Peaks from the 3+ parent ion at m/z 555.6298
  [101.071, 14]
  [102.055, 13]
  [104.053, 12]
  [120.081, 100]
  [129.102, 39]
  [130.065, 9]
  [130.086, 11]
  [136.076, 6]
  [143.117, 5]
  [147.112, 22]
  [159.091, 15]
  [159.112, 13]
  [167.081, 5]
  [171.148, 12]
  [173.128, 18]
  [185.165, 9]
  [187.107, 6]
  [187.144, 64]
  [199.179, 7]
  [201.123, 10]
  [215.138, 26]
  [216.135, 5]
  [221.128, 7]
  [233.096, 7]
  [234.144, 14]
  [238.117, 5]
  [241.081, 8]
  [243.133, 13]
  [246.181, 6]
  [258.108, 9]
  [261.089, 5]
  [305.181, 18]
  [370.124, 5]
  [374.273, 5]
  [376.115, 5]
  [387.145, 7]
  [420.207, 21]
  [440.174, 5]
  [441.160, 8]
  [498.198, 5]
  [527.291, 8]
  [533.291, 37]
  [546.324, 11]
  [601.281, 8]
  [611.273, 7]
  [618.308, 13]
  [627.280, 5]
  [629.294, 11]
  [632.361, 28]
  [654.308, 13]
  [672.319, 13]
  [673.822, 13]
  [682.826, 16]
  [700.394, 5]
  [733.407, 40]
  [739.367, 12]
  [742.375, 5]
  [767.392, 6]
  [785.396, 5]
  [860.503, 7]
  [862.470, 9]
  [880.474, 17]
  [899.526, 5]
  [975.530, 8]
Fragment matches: F immonium at 120.08, a2 at 187.14, y7 at 733.41, y1-H2O at 129.10, y5 at 533.29, y6 at 632.36, b2 at 215.14, y1 at 147.11, y4 at 420.21, int. TV-CO at 173.13, y3 at 305.18, y8 at 880.47, Q immonium at 101.07, y2 at 234.14, b6 at 672.32, b6-H2O at 654.31, E immonium at 102.06, y1-NH3 at 130.09, int. TV at 201.12, y8-H2O at 862.47, int. QE at 258.11, b5 at 601.28, b7-H2O at 767.39, b7 at 785.40, y2-H2O at 216.14
Peptide call: TIQEEALFTVLDASK, probability 99%
Mods: none | Precursor mass error: +0.4 ppm | Bonds covered: 11 of 14 | Protein's organism: Homo sapiens | Measured neutral mass: 1663.868 Da

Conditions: Organism: Homo sapiens. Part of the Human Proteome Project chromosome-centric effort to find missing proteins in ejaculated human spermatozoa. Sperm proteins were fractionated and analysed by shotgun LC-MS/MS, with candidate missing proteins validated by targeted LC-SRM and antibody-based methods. Recorded for this sample: material: ejaculated spermatozoa. The proteins had been digested by trypsin. The fragmentation method was HCD.